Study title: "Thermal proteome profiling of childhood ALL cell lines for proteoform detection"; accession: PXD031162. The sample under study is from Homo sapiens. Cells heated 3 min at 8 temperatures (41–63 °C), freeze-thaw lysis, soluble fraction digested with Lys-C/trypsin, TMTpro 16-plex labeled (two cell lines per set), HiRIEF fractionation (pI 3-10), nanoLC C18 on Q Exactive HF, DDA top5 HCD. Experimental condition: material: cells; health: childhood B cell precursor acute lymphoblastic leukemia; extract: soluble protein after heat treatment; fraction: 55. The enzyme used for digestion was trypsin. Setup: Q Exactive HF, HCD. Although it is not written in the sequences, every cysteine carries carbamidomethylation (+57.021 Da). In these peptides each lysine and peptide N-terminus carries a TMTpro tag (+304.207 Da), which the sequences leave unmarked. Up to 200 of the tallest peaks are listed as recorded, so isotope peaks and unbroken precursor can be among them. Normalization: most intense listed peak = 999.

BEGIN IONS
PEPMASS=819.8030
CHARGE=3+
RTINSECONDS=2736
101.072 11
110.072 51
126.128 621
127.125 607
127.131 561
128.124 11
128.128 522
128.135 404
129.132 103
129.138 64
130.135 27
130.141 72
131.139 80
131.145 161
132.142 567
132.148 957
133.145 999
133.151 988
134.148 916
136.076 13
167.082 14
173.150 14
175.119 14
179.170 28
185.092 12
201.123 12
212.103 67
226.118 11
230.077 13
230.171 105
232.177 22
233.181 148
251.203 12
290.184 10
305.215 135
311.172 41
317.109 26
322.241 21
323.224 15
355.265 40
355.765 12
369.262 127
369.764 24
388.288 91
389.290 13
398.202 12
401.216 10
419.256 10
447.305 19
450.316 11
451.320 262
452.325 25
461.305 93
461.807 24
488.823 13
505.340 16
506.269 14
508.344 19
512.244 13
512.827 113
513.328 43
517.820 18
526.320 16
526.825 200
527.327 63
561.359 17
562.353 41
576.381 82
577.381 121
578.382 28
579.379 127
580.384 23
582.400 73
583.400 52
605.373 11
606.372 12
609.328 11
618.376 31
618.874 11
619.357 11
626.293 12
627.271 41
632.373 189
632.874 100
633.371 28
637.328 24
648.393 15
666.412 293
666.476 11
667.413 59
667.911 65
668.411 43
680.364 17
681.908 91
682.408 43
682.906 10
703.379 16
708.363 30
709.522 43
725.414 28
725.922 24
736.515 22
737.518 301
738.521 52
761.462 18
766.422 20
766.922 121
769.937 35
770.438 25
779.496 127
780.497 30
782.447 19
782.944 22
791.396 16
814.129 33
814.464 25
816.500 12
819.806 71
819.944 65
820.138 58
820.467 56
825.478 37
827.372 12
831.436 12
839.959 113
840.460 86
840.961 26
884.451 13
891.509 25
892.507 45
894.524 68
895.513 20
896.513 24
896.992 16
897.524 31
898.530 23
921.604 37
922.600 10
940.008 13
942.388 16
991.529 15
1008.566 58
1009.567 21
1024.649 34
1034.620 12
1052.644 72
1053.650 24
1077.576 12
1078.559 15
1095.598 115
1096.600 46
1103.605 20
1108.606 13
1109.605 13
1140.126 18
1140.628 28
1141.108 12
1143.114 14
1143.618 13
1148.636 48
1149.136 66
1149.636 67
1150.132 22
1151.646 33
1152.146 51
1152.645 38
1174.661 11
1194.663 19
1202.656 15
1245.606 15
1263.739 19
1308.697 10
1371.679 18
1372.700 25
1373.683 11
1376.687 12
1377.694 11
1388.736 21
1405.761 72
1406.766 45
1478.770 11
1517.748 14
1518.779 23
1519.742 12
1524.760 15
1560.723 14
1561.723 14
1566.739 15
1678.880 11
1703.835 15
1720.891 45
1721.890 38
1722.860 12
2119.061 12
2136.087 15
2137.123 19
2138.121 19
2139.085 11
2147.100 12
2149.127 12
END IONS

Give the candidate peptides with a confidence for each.
KPSMPNVSNDLSQK
Confidence: near certain, 99%

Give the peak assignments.
101.072 [Q immonium], 126.128 [reporter], 127.125 [reporter], 127.131 [reporter], 128.124 [reporter], 128.128 [reporter], 128.135 [reporter], 129.132 [reporter], 129.138 [reporter], 130.135 [reporter], 130.141 [reporter], 131.139 [reporter], 131.145 [reporter], 132.142 [reporter], 132.148 [reporter], 133.145 [reporter], 133.151 [reporter], 134.148 [reporter], 167.082 [internal PS-H2O], 185.092 [internal PS], 201.123 [internal LS], 212.103 [internal PN], 230.077 [internal ND], 305.215 [cleaved tag], 311.172 [internal PNV], 317.109 [internal SND], 369.262 [b1++], 369.764 [b1++ isotope], 398.202 [internal PNVS], 451.320 [y1], 452.325 [y1 isotope], 461.305 [b3++], 461.807 [b3++ isotope], 512.244 [internal PNVSN], 517.820 [b4-H2O++], 526.825 [b4++], 527.327 [b4++ isotope], 562.353 [y2-NH3], 579.379 [y2], 580.384 [y2 isotope], 626.293 [internal PSMPNV], 627.271 [internal PNVSND], 632.373 [b6++], 632.874 [b6++ isotope], 633.371 [b6++ 2nd isotope], 666.412 [y3], 667.413 [y3 isotope], 668.411 [y3 2nd isotope], 681.908 [b7++], 682.408 [b7++ isotope], 682.906 [b7++ 2nd isotope], 703.379 [y10++], 709.522 [a1], 737.518 [b1], 738.521 [b1 isotope], 779.496 [y4], 780.497 [y4 isotope], 782.447 [b9++], 782.944 [b9++ isotope], 814.129 [parent-NH3+++], 814.464 [parent-NH3+++ isotope], 819.806 [parent+++], 820.138 [parent+++ isotope], 820.467 [parent+++ 2nd isotope], 839.959 [b10++], 840.460 [b10++ isotope], 840.961 [b10++ 2nd isotope], 894.524 [y5], 921.604 [b3], 922.600 [b3 isotope], 1008.566 [y6], 1009.567 [y6 isotope], 1024.649 [a4], 1052.644 [b4], 1053.650 [b4 isotope], 1095.598 [y7], 1096.600 [y7 isotope], 1194.663 [y8], 1263.739 [b6], 1388.736 [y10-NH3], 1405.761 [y10], 1406.766 [y10 isotope], 1518.779 [y11-H2O], 1720.891 [y13], 1721.890 [y13 isotope]

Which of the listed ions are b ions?
b1, b3, b4, b6, b7, b9 and b10.